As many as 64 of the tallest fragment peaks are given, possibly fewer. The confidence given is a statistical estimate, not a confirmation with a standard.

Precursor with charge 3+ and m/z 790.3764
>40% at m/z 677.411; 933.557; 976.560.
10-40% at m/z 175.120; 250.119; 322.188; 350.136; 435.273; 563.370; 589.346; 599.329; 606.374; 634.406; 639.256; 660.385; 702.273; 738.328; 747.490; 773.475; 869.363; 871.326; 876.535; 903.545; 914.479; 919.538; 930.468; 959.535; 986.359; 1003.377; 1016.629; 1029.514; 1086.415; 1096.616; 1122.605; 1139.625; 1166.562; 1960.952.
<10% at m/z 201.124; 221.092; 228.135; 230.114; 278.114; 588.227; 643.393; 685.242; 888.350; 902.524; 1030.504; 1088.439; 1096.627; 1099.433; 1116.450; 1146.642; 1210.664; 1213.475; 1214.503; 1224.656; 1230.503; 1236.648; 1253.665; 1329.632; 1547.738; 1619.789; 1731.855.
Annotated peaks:
- y(1), 175.120
- y(2), 322.188
- y(3), 435.273
- y(4), 606.374
- y(5), 677.411
- y(7), 919.538
- y(8), 976.560
- y(9), 1139.625
- y(10), 1253.665
- b(3), 230.114
- b(6), 588.227
- b(7), 702.273
- b(8), 888.350
- b(9), 1003.377
- b(11), 1230.503
- y(4)-NH3, 589.346
- y(5)-NH3, 660.385
- y(6)-NH3, 773.475
- y(8)-NH3, 959.535
- y(9)-NH3, 1122.605
- y(10)-NH3, 1236.648
- b(7)-NH3, 685.242
- b(8)-NH3, 871.326
- b(9)-NH3, 986.359
- b(10)-NH3, 1099.433
- b(11)-NH3, 1213.475
- int(YG), 221.092
- int(LN), 228.135
- int(NY-CO), 250.119
- int(NY), 278.114
- int(YGE), 350.136
Interpretation: AASDENNWDLNYGEIAK[+43.0058]IFR (0.90)
Mods: carbamylation on K17; Molecular formula: C104H153N29O35; Theoretical neutral mass: 2368.1084 Da; Cleavages seen: 14 of 19; Precursor neutral mass: 2368.107 Da

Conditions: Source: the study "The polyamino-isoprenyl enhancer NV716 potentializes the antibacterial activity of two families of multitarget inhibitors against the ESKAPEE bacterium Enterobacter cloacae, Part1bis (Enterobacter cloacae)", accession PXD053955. Sample: Enterobacter cloacae. The proteins had been digested by trypsin. The mass spectrometer used for acquisition was Q Exactive Plus. Where isotope peaks gave a fragment's charge, it was converted to its singly charged m/z.